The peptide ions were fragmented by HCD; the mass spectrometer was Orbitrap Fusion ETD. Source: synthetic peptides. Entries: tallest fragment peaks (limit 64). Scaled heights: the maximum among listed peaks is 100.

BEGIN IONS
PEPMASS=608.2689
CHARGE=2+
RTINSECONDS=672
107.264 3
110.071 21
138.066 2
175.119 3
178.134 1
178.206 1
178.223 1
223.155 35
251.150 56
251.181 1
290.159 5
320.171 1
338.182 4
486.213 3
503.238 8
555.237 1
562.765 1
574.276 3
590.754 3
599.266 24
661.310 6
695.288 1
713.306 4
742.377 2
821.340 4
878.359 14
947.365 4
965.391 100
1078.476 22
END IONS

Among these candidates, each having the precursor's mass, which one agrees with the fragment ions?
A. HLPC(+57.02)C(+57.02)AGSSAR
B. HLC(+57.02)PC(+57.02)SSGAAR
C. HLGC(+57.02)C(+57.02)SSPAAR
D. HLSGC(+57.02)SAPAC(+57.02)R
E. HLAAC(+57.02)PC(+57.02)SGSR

Chosen: D (HLSGC(+57.02)SAPAC(+57.02)R). Totals of matched b and y ions: 4 for A, 4 for B, 4 for C, 12 for D and 4 for E.

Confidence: 99%
Peak identities: 965.391 [y9], 251.150 [b2], 223.155 [a2], 599.266 [parent-H2O(2+)], 1078.476 [y10], 110.071 [imm H], 878.359 [y8], 503.238 [y4], 661.310 [y6], 338.182 [b3], 821.340 [y7], 713.306 [b7], 175.119 [y1], 486.213 [y4-NH3], 574.276 [y5], 320.171 [b3-H2O], 555.237 [b5], 695.288 [b7-H2O]